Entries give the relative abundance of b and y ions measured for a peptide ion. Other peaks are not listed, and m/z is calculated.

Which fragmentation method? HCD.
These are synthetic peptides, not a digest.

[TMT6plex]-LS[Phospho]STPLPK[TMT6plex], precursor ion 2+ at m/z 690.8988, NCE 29
m/z 343.254 (I 360) <b1>
m/z 376.276 (I 350) <y1>
m/z 473.328 (I 999) <y2>
m/z 510.253 (I 170) <b2>
m/z 586.413 (I 50) <y3>
m/z 683.465 (I 949) <y4>
m/z 698.332 (I 200) <b4>
m/z 784.513 (I 140) <y5>
m/z 871.545 (I 350) <y6>
m/z 908.469 (I 200) <b6>

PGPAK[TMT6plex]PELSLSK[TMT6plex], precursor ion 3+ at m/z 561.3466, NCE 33
m/z 155.081 (I 180) <b2>
m/z 252.134 (I 30) <b3>
m/z 323.171 (I 80) <b4>
m/z 340.718 (I 999) <b5²⁺>
m/z 376.276 (I 280) <y1>
m/z 389.245 (I 40) <b6²⁺>
m/z 453.766 (I 130) <b7²⁺>
m/z 463.308 (I 490) <y2>
m/z 501.805 (I 260) <y7²⁺>
m/z 553.824 (I 80) <b9²⁺>
m/z 576.392 (I 220) <y3>
m/z 610.366 (I 50) <b10²⁺>
m/z 663.424 (I 440) <y4>
m/z 680.429 (I 470) <b5>
m/z 715.953 (I 100) <y9²⁺>
m/z 764.479 (I 230) <y10²⁺>
m/z 776.508 (I 190) <y5>
m/z 792.990 (I 260) <y11²⁺>
m/z 905.551 (I 50) <y6>
m/z 1002.603 (I 549) <y7>

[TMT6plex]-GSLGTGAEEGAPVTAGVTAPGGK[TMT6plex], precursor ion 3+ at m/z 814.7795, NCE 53
m/z 287.192 (I 190) <b1>
m/z 374.224 (I 599) <b2>
m/z 376.276 (I 190) <y1>
m/z 433.297 (I 200) <y2>
m/z 458.277 (I 270) <y8²⁺>
m/z 487.308 (I 360) <b3>
m/z 490.319 (I 420) <y3>
m/z 544.329 (I 430) <b4>
m/z 587.371 (I 999) <y4>
m/z 645.377 (I 320) <b5>
m/z 658.409 (I 180) <y5>
m/z 702.398 (I 879) <b6>
m/z 773.435 (I 539) <b7>
m/z 902.478 (I 400) <b8>
m/z 1031.521 (I 200) <b9>
m/z 1088.542 (I 320) <b10>
m/z 1159.579 (I 100) <b11>

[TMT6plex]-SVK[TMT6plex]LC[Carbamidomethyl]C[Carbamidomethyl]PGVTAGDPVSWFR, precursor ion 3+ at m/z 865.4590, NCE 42
m/z 175.119 (I 220) <y1>
m/z 317.202 (I 160) <b1>
m/z 322.187 (I 50) <y2>
m/z 387.268 (I 120) <b3²⁺>
m/z 416.271 (I 90) <b2>
m/z 443.810 (I 80) <b4²⁺>
m/z 508.267 (I 40) <y3>
m/z 523.825 (I 160) <b5²⁺>
m/z 595.299 (I 50) <y4>
m/z 603.841 (I 190) <b6²⁺>
m/z 652.367 (I 30) <b7²⁺>
m/z 680.878 (I 230) <b8²⁺>
m/z 730.412 (I 60) <b9²⁺>
m/z 780.936 (I 20) <b10²⁺>
m/z 791.420 (I 999) <y6>
m/z 886.613 (I 30) <b4>
m/z 902.479 (I 60) <b13²⁺>
m/z 963.468 (I 30) <y8>
m/z 1034.505 (I 20) <y9>
m/z 1046.643 (I 20) <b5>
m/z 1135.553 (I 50) <y10>
m/z 1206.674 (I 20) <b6>
m/z 1388.696 (I 30) <y13>

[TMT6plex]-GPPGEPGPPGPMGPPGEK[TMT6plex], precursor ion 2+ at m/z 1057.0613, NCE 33
m/z 287.192 (I 250) <b1>
m/z 376.276 (I 260) <y1>
m/z 384.244 (I 130) <b2>
m/z 505.318 (I 40) <y2>
m/z 538.319 (I 100) <b4>
m/z 562.340 (I 40) <y3>
m/z 598.321 (I 20) <y10²⁺>
m/z 646.847 (I 320) <y11²⁺>
m/z 659.393 (I 150) <y4>
m/z 667.361 (I 999) <b5>
m/z 675.358 (I 40) <y12²⁺>
m/z 723.884 (I 250) <y13²⁺>
m/z 756.445 (I 440) <y5>
m/z 764.414 (I 50) <b6>
m/z 813.467 (I 300) <y6>
m/z 816.916 (I 10) <y15²⁺>
m/z 821.435 (I 270) <b7>
m/z 865.443 (I 30) <y16²⁺>
m/z 913.969 (I 529) <y17²⁺>
m/z 918.488 (I 50) <b8>
m/z 944.507 (I 30) <y7>
m/z 1041.560 (I 150) <y8>
m/z 1072.562 (I 110) <b10>
m/z 1098.582 (I 80) <y9>
m/z 1195.634 (I 150) <y10>
m/z 1292.687 (I 220) <y11>
m/z 1300.656 (I 70) <b12>
m/z 1349.708 (I 50) <y12>
m/z 1357.677 (I 90) <b13>
m/z 1446.761 (I 300) <y13>
m/z 1632.825 (I 10) <y15>
m/z 1729.878 (I 20) <y16>
m/z 1826.931 (I 10) <y17>

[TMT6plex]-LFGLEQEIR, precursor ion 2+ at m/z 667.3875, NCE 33
m/z 175.119 (I 390) <y1>
m/z 288.203 (I 999) <y2>
m/z 343.254 (I 430) <b1>
m/z 417.246 (I 20) <y3>
m/z 490.323 (I 120) <b2>
m/z 545.304 (I 170) <y4>
m/z 547.344 (I 70) <b3>
m/z 660.428 (I 100) <b4>
m/z 674.347 (I 30) <y5>
m/z 787.431 (I 10) <y6>
m/z 789.471 (I 130) <b5>
m/z 844.452 (I 70) <y7>
m/z 917.529 (I 50) <b6>
m/z 991.521 (I 150) <y8>
m/z 1046.572 (I 200) <b7>
m/z 1159.656 (I 30) <b8>

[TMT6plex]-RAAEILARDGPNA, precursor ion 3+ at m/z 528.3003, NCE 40
m/z 204.098 (I 44) <y2>
m/z 229.158 (I 422) <b2²⁺>
m/z 264.676 (I 67) <b3²⁺>
m/z 301.151 (I 178) <y3>
m/z 329.198 (I 999) <b4²⁺>
m/z 358.172 (I 67) <y4>
m/z 385.740 (I 178) <b5²⁺>
m/z 442.282 (I 511) <b6²⁺>
m/z 477.800 (I 466) <b7²⁺>
m/z 555.851 (I 200) <b8²⁺>
m/z 613.364 (I 200) <b9²⁺>
m/z 629.300 (I 133) <y6>
m/z 657.388 (I 89) <b4>
m/z 690.401 (I 89) <b11²⁺>
m/z 700.337 (I 333) <y7>
m/z 770.472 (I 44) <b5>
m/z 813.421 (I 422) <y8>
m/z 926.505 (I 222) <y9>
m/z 954.593 (I 67) <b7>
m/z 1055.548 (I 111) <y10>

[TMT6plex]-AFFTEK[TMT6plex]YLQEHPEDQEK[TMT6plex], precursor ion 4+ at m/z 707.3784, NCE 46
m/z 301.207 (I 669) <b1>
m/z 376.276 (I 999) <y1>
m/z 448.276 (I 589) <b2>
m/z 487.753 (I 40) <y6²⁺>
m/z 505.318 (I 500) <y2>
m/z 591.850 (I 879) <b6²⁺>
m/z 595.344 (I 390) <b3>
m/z 633.377 (I 509) <y3>
m/z 673.381 (I 699) <b7²⁺>
m/z 696.392 (I 200) <b4>
m/z 729.924 (I 300) <b8²⁺>
m/z 748.404 (I 460) <y4>
m/z 793.953 (I 330) <b9²⁺>
m/z 825.434 (I 250) <b5>
m/z 858.474 (I 110) <b10²⁺>
m/z 877.446 (I 260) <y5>
m/z 974.499 (I 250) <y6>
m/z 975.530 (I 120) <b12²⁺>

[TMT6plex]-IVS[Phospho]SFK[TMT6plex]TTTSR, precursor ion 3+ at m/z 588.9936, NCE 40
m/z 175.119 (I 999) <y1>
m/z 262.151 (I 140) <y2>
m/z 343.254 (I 909) <b1>
m/z 363.199 (I 110) <y3>
m/z 442.323 (I 290) <b2>
m/z 461.780 (I 150) <y6²⁺>
m/z 464.246 (I 150) <y4>
m/z 535.314 (I 120) <y7²⁺>
m/z 565.294 (I 240) <y5>
m/z 578.830 (I 390) <y8²⁺>

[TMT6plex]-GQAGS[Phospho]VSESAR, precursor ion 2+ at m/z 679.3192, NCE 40
m/z 175.119 (I 999) <y1>
m/z 246.156 (I 170) <y2>
m/z 287.192 (I 360) <b1>
m/z 333.188 (I 699) <y3>
m/z 415.250 (I 579) <b2>
m/z 462.231 (I 120) <y4>
m/z 486.287 (I 330) <b3>
m/z 543.309 (I 270) <b4>
m/z 549.263 (I 120) <y5>
m/z 648.331 (I 230) <y6>

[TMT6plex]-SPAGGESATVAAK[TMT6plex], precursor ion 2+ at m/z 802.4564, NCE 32
m/z 317.202 (I 999) <b1>
m/z 376.276 (I 390) <y1>
m/z 414.255 (I 20) <b2>
m/z 447.313 (I 350) <y2>
m/z 485.292 (I 140) <b3>
m/z 518.350 (I 509) <y3>
m/z 542.314 (I 80) <b4>
m/z 599.335 (I 60) <b5>
m/z 617.418 (I 200) <y4>
m/z 644.359 (I 440) <y12²⁺>
m/z 718.466 (I 250) <y5>
m/z 728.378 (I 220) <b6>
m/z 789.503 (I 150) <y6>
m/z 815.410 (I 120) <b7>
m/z 876.535 (I 280) <y7>
m/z 886.447 (I 140) <b8>
m/z 987.494 (I 200) <b9>
m/z 1005.578 (I 70) <y8>
m/z 1062.599 (I 100) <y9>
m/z 1086.563 (I 210) <b10>
m/z 1119.621 (I 210) <y10>
m/z 1157.600 (I 240) <b11>
m/z 1190.658 (I 50) <y11>
m/z 1228.637 (I 160) <b12>
m/z 1287.711 (I 819) <y12>

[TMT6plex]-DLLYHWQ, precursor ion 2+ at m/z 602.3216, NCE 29
m/z 147.076 (I 70) <y1>
m/z 333.156 (I 480) <y2>
m/z 345.197 (I 60) <b1>
m/z 436.247 (I 999) <b5²⁺>
m/z 458.281 (I 60) <b2>
m/z 470.215 (I 110) <y3>
m/z 529.287 (I 480) <b6²⁺>
m/z 571.365 (I 220) <b3>
m/z 734.429 (I 739) <b4>
m/z 859.446 (I 20) <y6>
m/z 871.488 (I 569) <b5>
m/z 1057.567 (I 20) <b6>

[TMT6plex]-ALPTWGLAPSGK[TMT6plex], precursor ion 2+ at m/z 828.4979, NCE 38
m/z 301.207 (I 899) <b1>
m/z 376.276 (I 80) <y1>
m/z 414.291 (I 859) <b2>
m/z 433.297 (I 100) <y2>
m/z 511.344 (I 30) <b3>
m/z 520.329 (I 50) <y3>
m/z 612.392 (I 130) <b4>
m/z 617.382 (I 999) <y4>
m/z 621.856 (I 10) <y10²⁺>
m/z 678.398 (I 10) <y11²⁺>
m/z 688.419 (I 360) <y5>
m/z 798.471 (I 60) <b5>
m/z 801.503 (I 80) <y6>
m/z 855.493 (I 120) <b6>
m/z 858.525 (I 260) <y7>
m/z 968.577 (I 120) <b7>
m/z 1039.614 (I 130) <b8>
m/z 1044.604 (I 90) <y8>
m/z 1145.652 (I 40) <y9>
m/z 1242.704 (I 230) <y10>
m/z 1355.788 (I 20) <y11>

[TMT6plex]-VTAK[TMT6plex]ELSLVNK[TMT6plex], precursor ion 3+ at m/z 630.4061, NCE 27
m/z 329.239 (I 430) <b1>
m/z 376.276 (I 220) <y1>
m/z 429.794 (I 150) <b4²⁺>
m/z 490.319 (I 529) <y2>
m/z 494.316 (I 769) <b5²⁺>
m/z 501.323 (I 30) <b3>
m/z 550.858 (I 999) <b6²⁺>
m/z 589.387 (I 350) <y3>
m/z 594.374 (I 589) <b7²⁺>
m/z 650.916 (I 549) <b8²⁺>
m/z 694.948 (I 60) <y8²⁺>
m/z 700.450 (I 480) <b9²⁺>
m/z 702.471 (I 130) <y4>
m/z 780.990 (I 360) <y10²⁺>
m/z 789.503 (I 200) <y5>
m/z 902.587 (I 90) <y6>